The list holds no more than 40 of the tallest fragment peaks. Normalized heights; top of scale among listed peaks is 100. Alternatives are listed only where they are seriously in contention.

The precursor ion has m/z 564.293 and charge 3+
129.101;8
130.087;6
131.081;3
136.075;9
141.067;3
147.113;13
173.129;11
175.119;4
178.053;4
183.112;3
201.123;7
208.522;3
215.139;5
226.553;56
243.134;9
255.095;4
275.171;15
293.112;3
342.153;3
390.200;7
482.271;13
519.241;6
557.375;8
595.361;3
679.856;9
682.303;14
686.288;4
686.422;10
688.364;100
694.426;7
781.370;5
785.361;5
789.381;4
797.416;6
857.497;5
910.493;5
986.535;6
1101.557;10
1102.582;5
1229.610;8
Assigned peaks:
147.113  y1
275.171  y3
390.200  y4
519.241  y5
682.303  y6
781.370  y7
688.364  y12++
201.123  b2
797.416  b7
910.493  b8
129.101  y1-H2O
130.087  y1-NH3
679.856  y12-NH3++
183.112  b2-H2O
173.129  a2
215.139  int(EL-CO)
243.134  int(EL)
293.112  int(YE)
482.271  int(PRVE)
694.426  int(PRVELV)
136.075  imm(Y)
Candidate: LSDPRVELVYEDGAK [0.99]
Monoisotopic mass: 1689.8574 Da | Matched intensity: 64% | Bonds covered: 9 of 14 | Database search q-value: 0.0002 | Organism: Fervidobacterium gondwanense | Observed mass: 1689.857 Da | Residues whose order the peaks leave open: L1-S2, P4-E7, G13-A14

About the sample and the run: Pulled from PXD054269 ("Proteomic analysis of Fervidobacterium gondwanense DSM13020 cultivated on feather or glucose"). Derived from Fervidobacterium gondwanense DSM 13020. The study asks which enzymes thermophilic Fervidobacterium strains use to degrade feather keratin, comparing cells grown on chicken feather or glucose as sole carbon source. This dataset covers the non-keratinolytic strain F. gondwanense DSM 13020, used as a negative control, with both cellular proteome and exoproteome analysed by label-free shotgun proteomics. Experimental condition: strain: DSM 13020; genome: CP126501. Digestion: trypsin. Instrument | Orbitrap Exploris 480.